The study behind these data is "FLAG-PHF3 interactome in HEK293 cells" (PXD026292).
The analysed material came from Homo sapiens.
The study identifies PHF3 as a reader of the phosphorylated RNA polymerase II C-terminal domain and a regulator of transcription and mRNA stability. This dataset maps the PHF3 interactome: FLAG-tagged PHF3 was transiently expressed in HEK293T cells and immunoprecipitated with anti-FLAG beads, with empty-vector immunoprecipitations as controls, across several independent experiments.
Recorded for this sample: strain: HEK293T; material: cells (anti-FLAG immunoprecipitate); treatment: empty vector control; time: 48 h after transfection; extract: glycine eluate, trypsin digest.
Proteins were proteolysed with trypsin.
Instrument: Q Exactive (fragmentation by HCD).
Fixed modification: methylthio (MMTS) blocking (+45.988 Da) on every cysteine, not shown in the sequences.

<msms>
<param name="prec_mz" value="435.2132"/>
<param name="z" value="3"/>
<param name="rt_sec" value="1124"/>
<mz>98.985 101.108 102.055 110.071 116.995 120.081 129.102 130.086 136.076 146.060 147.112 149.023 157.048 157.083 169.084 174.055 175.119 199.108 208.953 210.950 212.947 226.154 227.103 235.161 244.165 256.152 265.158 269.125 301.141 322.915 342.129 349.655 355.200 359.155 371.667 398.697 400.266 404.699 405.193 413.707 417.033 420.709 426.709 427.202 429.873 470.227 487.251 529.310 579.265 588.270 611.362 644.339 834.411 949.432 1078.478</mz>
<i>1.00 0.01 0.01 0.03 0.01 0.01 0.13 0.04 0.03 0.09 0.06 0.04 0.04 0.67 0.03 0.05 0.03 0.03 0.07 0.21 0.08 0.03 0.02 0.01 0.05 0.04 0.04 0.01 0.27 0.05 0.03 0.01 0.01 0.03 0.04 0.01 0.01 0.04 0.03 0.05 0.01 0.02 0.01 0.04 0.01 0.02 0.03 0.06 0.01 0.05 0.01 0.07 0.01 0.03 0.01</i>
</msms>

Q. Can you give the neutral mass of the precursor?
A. By the relation M = (m/z − 1.00728) × 3, M is 1302.618 Da.

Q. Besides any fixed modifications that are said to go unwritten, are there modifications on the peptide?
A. Yes. Present: oxidation to kynurenine on W5.

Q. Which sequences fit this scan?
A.
1. KPEDW(+3.99)DERPK | 90%

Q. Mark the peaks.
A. 129.102 -> y(1)-H2O, 644.339 -> y(5), 147.112 -> y(1), 529.310 -> y(4), 588.270 -> y(9) 2+, 244.165 -> y(2), 265.158 -> y(4) 2+, 130.086 -> y(1)-NH3, 256.152 -> y(4)-H2O 2+, 949.432 -> y(7), 226.154 -> b(2), 470.227 -> b(4), 227.103 -> b(4)-NH3 2+, 579.265 -> b(9) 2+, 101.108 -> a(1), 400.266 -> y(3), 102.055 -> imm. E, 834.411 -> y(6), 1078.478 -> y(8), 355.200 -> b(3)